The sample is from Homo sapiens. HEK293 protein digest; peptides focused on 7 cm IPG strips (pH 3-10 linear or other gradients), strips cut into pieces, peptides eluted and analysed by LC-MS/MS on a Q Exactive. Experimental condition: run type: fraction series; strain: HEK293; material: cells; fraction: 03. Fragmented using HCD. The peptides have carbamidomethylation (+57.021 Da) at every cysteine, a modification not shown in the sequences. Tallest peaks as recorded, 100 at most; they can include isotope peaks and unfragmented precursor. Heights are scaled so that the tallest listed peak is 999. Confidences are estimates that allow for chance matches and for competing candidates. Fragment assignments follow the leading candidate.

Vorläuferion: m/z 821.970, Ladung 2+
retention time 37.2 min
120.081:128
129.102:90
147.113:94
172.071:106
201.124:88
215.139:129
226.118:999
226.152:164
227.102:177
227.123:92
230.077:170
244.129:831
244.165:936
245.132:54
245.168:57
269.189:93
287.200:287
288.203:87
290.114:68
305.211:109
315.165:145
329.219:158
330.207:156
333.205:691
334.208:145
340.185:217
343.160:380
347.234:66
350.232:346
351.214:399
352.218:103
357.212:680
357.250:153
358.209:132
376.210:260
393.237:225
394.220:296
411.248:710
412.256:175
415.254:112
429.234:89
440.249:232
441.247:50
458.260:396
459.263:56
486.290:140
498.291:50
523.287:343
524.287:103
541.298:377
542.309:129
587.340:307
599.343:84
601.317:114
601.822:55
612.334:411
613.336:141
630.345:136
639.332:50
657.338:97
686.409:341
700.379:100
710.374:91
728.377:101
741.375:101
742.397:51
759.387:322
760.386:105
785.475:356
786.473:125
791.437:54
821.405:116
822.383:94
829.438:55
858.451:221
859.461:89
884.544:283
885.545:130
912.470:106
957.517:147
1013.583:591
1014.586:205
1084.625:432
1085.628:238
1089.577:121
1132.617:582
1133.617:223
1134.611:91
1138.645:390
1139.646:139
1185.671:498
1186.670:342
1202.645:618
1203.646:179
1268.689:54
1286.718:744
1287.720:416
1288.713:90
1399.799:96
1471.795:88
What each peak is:
m/z 147.113: y1
m/z 244.165: y2
m/z 357.250: y3
m/z 486.290: y4
m/z 587.340: y5
m/z 686.409: y6
m/z 785.475: y7
m/z 393.237: y7^2
m/z 884.544: y8
m/z 1013.583: y9
m/z 1084.625: y10
m/z 1185.671: y11
m/z 1286.718: y12
m/z 1399.799: y13
m/z 244.129: b2
m/z 357.212: b3
m/z 458.260: b4
m/z 630.345: b6
m/z 759.387: b7
m/z 858.451: b8
m/z 957.517: b9
m/z 129.102: y1-18
m/z 498.291: y9-18^2
m/z 226.118: b2-18
m/z 440.249: b4-18
m/z 541.298: b5-18
m/z 612.334: b6-18
m/z 741.375: b7-18
m/z 329.219: a3
m/z 201.124: internal-VT
m/z 215.139: internal-LT
m/z 340.185: internal-EIP
m/z 429.234: internal-VVTE
m/z 227.123: b2-18 13C
m/z 245.132: b2 13C
m/z 245.168: y2 13C
m/z 459.263: b4 13C
m/z 613.336: b6-18 13C
m/z 760.386: b7 13C
m/z 786.473: y7 13C
m/z 859.461: b8 13C
m/z 885.545: y8 13C
m/z 1014.586: y9 13C
m/z 1085.628: y10 13C
m/z 1186.670: y11 13C
m/z 1287.720: y12 13C
m/z 1288.713: y12 13C2
Match: [Carbamyl]-SLLTTAEVVVTEIPK
Confidence: firm, 99%
PTMs: carbamylation on the N-terminus | Elemental formula: C73H127N17O25 | Theoretical neutral mass: 1641.9189 Da | Intensity explained: 57% | Backbone bonds with an ion: 13 of 14 | Protein match: 60 kDa heat shock protein, mitochondrial (HSPD1, P10809) | Position in protein: 537-551